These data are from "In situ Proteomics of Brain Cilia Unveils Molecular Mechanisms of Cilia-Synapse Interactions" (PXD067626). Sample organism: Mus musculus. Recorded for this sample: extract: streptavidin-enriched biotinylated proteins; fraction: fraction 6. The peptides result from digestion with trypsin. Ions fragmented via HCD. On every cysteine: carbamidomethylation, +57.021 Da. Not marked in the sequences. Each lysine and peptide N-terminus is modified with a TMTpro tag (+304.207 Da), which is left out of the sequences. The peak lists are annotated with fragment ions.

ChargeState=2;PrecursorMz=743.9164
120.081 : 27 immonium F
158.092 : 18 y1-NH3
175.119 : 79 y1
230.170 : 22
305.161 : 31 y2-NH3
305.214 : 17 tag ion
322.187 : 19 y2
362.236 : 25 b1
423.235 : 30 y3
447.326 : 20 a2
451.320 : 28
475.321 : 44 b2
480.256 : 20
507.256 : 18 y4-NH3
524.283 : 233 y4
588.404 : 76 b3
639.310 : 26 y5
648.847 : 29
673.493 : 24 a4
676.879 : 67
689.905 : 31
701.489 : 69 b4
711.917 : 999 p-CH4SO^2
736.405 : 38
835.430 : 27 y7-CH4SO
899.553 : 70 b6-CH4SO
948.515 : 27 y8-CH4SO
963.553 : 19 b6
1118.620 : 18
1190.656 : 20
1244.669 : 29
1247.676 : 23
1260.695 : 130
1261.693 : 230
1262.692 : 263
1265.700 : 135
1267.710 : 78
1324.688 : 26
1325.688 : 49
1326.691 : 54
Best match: GLLLM[Oxidation]DTTFR, probability 99%
Mods: oxidation on M5 | Calculated monoisotopic mass: 1485.8186 Da | Precursor error: -0.2 ppm | Explained intensity: 60% | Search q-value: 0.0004 | Precursor neutral mass: 1485.818 Da | Specificity: one end was not made by the enzyme | Residues whose order the peaks leave open: none